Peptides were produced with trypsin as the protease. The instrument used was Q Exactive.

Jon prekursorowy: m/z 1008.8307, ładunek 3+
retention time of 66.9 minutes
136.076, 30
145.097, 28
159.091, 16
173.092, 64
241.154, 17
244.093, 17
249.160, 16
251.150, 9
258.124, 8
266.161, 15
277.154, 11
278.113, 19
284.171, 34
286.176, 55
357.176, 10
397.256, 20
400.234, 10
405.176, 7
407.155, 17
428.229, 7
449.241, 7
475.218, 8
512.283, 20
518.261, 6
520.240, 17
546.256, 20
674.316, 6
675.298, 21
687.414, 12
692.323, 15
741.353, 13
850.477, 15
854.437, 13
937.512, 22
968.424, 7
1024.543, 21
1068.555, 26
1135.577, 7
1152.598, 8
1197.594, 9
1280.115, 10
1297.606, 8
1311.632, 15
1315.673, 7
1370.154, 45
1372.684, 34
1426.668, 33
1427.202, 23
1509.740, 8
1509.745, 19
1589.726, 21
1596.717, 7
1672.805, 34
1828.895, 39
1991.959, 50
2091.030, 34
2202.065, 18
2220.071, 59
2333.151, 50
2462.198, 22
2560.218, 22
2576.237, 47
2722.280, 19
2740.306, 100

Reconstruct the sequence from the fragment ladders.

The neutral mass is 3023.470 Da for the 3+ precursor at m/z 1008.8307.

The y ions, taken from the C-terminus, build up from water plus a proton (19.018):
y2 284.171: +265.153 = a gap that could be H + K
y3 397.256: +113.085 = L/I
y4 512.283: +115.027 = D
y6 741.353: +229.070 = a gap that could be D + N
y7 854.437: +113.084 = L/I
y9 1024.543: +170.106 = a gap that could be A + V, or G + L/I
y10 1152.598: +128.055 = Q
y11 1315.673: +163.075 = Y
y12 1372.684: +57.011 = G
y13 1509.745: +137.061 = H
y14 1672.805: +163.060 = Y
y ion 1828.895: +156.090 = a gap that could be R, or G + V
y ion 1991.959: +163.064 = Y
y ion 2091.030: +99.071 = V
y ion 2220.071: +129.041 = E
y ion 2333.151: +113.080 = L/I
y ion 2462.198: +129.047 = E
y ion 2576.237: +114.039 = N
From the end of the y ladder to the whole peptide (MH+): 448.24 = a gap, left open

Beginning at a proton (1.007), read the b ions from the N-terminus:
b2 173.092: +172.085 = a gap that could be A + T
b3 286.176: +113.084 = L/I
b4 449.241: +163.065 = Y
b6 692.323: +243.082 = a gap that could be D + Q, or E + N, or G + W

From these steps alone: <gap 172.085>LYNELEVY<gap 156.090>YHGYQ<gap 170.106>L<gap 229.070>DL<gap 265.153>. Leu and Ile weigh the same, so both are written L.

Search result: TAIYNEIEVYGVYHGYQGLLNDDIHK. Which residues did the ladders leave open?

- TA: calculated 172.085, observed 172.085
- GV: calculated 156.090, observed 156.090
- GL: calculated 170.106, observed 170.106
- ND: calculated 229.070, observed 229.070
- HK: calculated 265.154, observed 265.153
Peptide mass: 3023.467 Da (calculated).

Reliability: almost certain
Annotation:
136.08 → imm(Y)
145.10 → a2
173.09 → b2
244.09 → internal-NE
249.16 → internal-IY-CO
251.15 → internal-IH
266.16 → y2-H2O
277.15 → internal-IY
278.11 → internal-YN
284.17 → y2
286.18 → b3
357.18 → internal-NEI
397.26 → y3
407.16 → internal-YNE
449.24 → b4
512.28 → y4
520.24 → internal-IYNE
546.26 → b5-NH3
674.32 → b6-H2O
675.30 → b6-NH3
692.32 → b6
741.35 → y6
854.44 → y7
1024.54 → y9
1135.58 → y10-NH3
1152.60 → y10
1280.12 → y22-NH3^2
1315.67 → y11
1370.15 → y23^2
1372.68 → y12
1509.75 → y13
1672.81 → y14
1828.90 → y16
1991.96 → y17
2091.03 → y18
2202.07 → y19-H2O
2220.07 → y19
2333.15 → y20
2462.20 → y21
2576.24 → y22
2722.28 → y23-NH3
Likely co-fragmented peptide: VAAWYDNEMSYTAQLVR (2+, m/z 1008.98): b4 428.23, y6 687.41, y7 850.48, y8 937.51, y9 1068.56, y10 1197.59, y11 1311.63, y12 1426.67, y13 1589.73